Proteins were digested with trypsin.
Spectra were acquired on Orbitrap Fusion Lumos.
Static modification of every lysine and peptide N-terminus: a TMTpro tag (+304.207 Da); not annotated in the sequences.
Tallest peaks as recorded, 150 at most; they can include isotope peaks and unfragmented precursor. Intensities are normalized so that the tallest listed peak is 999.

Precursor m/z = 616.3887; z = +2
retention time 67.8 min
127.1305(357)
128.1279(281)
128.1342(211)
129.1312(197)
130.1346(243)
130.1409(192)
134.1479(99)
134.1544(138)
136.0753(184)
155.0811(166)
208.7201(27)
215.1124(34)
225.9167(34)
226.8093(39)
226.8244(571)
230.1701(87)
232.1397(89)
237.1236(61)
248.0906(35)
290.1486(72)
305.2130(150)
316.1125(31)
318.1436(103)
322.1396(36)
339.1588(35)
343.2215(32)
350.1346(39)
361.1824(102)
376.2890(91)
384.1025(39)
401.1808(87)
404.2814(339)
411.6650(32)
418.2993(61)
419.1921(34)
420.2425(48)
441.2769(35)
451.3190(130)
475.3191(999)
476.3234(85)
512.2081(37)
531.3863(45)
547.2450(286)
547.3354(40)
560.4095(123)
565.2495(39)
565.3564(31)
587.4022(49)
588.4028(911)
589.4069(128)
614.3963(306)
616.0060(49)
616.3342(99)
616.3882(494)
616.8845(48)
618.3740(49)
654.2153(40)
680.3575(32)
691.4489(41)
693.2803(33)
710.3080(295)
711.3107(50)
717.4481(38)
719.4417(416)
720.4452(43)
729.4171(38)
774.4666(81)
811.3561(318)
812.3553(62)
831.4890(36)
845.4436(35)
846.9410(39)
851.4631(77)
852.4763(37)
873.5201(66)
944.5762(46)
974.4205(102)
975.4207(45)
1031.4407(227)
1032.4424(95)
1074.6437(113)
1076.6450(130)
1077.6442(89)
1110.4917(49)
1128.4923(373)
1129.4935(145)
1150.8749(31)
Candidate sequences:
1. VVDGVGILR: fairly confident, 90%
PTMs: only the fixed ones
Theoretical neutral mass: 1230.7621 Da
Mass error: +0.6 ppm
Matched intensity: 30%
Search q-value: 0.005
Measured neutral mass: 1230.763 Da
Order not shown by the fragments: G4-V5, L8-R9
Fragment matches: 616.3882 (prec++), 127.1305 (reporter), 404.2814 (b1), 614.3963 (y6), 128.1279 (reporter), 130.1346 (reporter), 128.1342 (reporter), 129.1312 (reporter), 130.1409 (reporter), 305.2130 (cleaved tag), 134.1544 (reporter), 134.1479 (reporter), 376.2890 (a1), 774.4666 (b5), 618.3740 (b3), 616.8845 (prec++ iso1), 944.5762 (b7), 729.4171 (y7), 831.4890 (b6), 441.2769 (y4-NH3)
Apparently also in the isolation window: VAIMPGYTYGEEGR/3 at m/z 616.32, with 232.1397 (y2), 361.1824 (y3), 475.3191 (b2), 547.2450 (y5), 588.4028 (b3), 710.3080 (y6), 719.4417 (b4), 811.3561 (y7), 873.5201 (b6), 974.4205 (y8), 1031.4407 (y9), 1128.4923 (y10)